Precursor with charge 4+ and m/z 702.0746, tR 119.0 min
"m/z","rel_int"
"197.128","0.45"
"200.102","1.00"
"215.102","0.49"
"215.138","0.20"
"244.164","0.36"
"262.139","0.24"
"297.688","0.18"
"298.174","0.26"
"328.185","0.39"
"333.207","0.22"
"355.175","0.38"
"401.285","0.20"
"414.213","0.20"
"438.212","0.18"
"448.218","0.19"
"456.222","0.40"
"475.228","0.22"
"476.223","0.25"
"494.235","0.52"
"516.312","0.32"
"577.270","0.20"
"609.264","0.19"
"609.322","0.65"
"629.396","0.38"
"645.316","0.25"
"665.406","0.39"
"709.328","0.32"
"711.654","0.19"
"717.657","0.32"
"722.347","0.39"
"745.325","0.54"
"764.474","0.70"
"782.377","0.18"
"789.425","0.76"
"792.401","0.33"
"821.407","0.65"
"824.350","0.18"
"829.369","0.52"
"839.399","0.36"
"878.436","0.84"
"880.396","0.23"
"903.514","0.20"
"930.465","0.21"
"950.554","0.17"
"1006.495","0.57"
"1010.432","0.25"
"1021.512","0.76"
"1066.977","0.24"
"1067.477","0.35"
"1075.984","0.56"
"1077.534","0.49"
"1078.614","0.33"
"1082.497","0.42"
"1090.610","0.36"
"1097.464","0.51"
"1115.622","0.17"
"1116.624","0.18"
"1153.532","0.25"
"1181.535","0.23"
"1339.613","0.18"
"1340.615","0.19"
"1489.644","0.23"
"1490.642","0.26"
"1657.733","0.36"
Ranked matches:
1. AQPAWTPASHTPAPTGHSWDFNWDK [0.90]
PTMs: none
Share of listed intensity explained: 33%
Cleavages seen: 10 of 24
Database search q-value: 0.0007
Species: Sparus aurata
Observed mass: 2804.269 Da
Order not shown by the fragments: A1-Q2, P3-T6, P7-T11, P12-A13, P14-H17, F21-N22, D24-K25
Matched peaks:
200.10  b2
262.14  y2
355.18  int. PAW
448.22  y3
456.22  int. PAWT
494.24  int. PASHT
709.33  y5
717.66  y19(3+)
745.33  y12(2+)
824.35  y6
829.37  y14(2+)
1010.43  y7
1066.98  y19-H2O(2+)
1067.48  y19-NH3(2+)
1075.98  y19(2+)
1097.46  y8
1489.64  y12
1490.64  y12+i
1657.73  y14

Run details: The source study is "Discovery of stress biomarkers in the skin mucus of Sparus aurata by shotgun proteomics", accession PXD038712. Taxonomy: Sparus aurata. Conditions of this sample: material: skin mucus; treatment: hypoxia. Enzymatic digestion was performed using trypsin. The instrument was Q Exactive.